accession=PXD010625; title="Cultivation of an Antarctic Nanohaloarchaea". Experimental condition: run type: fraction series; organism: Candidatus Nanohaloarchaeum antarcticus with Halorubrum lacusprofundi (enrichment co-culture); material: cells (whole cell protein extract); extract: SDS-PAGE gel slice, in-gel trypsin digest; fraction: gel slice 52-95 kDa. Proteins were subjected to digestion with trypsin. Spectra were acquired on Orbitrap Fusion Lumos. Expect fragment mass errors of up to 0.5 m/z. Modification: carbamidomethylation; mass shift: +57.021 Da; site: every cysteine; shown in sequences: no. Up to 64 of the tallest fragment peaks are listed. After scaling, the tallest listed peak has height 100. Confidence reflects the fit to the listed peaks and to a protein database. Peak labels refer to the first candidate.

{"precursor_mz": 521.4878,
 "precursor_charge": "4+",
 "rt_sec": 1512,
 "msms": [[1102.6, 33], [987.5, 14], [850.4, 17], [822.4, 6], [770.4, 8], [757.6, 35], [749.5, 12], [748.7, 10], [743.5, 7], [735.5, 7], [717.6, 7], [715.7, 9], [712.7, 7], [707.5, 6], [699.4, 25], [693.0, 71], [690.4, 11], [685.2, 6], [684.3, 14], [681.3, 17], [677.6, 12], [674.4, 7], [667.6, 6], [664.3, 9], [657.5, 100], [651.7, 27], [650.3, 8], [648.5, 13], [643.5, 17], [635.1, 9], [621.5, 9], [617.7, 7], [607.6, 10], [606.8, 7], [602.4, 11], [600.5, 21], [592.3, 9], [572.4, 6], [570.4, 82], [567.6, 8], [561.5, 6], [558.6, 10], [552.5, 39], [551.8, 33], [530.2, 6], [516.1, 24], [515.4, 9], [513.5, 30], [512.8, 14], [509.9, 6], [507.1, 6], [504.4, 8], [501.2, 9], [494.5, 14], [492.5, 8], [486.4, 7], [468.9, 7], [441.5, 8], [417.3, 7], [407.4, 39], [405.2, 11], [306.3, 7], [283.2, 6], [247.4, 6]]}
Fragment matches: {"y2 +MR": 306.3, "y3 +T": 407.4, "y4 +Y": 570.4, "y5 +E": 699.4, "y6 +A": 770.4, "y12++": 717.6, "b5": 650.3, "b7 +SL": 850.4, "b8 +H": 987.5, "b8++": 494.5, "b9 +D": 1102.6, "b9++": 551.8, "b10++ +P": 600.5, "b11++ +N": 657.5, "b12++ +A": 693.0, "b13++ +E": 757.6, "y5-H2O": 681.3, "b4-NH3": 504.4, "b11-H2O++": 648.5, "a7": 822.4}
Proposed peptide: SRNYESLHDPNAEYTMR
Probability: 99%
Mods: none
Molecular formula: C87H131N27O31S
Calculated mass: 2081.9225 Da
Mass error: -0.2 ppm
Share of listed intensity explained: 54%
Bond coverage: 10 of 16
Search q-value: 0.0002
Precursor neutral mass: 2081.922 Da